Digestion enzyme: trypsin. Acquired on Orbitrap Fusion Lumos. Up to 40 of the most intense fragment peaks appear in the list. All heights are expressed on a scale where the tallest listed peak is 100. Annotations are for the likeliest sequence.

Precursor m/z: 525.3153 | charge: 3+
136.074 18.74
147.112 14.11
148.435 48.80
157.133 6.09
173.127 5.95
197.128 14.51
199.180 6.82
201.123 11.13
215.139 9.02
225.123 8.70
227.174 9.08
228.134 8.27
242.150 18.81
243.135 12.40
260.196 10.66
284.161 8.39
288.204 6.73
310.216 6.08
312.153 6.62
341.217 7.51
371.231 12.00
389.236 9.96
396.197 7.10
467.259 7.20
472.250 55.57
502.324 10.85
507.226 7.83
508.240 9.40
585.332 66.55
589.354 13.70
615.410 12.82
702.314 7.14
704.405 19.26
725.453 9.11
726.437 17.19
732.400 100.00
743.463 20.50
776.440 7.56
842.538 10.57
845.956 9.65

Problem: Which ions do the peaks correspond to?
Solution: y1 +K at 147.112, y2 +I at 260.196, y3 +E at 389.236, y4 +I at 502.324, y5 +L at 615.410, y6 +Q at 743.463, y7 +V at 842.538, b4 at 472.250, b5 +L at 585.332, b6 +F at 732.400, y3-H2O at 371.231, y6-H2O at 725.453, y6-NH3 at 726.437, a6 at 704.405, int SL-CO at 173.127, int LI-CO at 199.180, int SL at 201.123, int IE-CO at 215.139, int IE-H2O at 225.123, int LI at 227.174, int VQ at 228.134, int QL at 242.150, int IE at 243.135, int VQL at 341.217

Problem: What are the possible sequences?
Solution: RSLDLFVQLIEIK
Estimated confidence: very strong, 99%
Other candidates: none

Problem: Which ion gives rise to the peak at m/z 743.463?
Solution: m/z 743.463 is identified as y6, representing the last 6 residues (QLIEIK), charge 1+.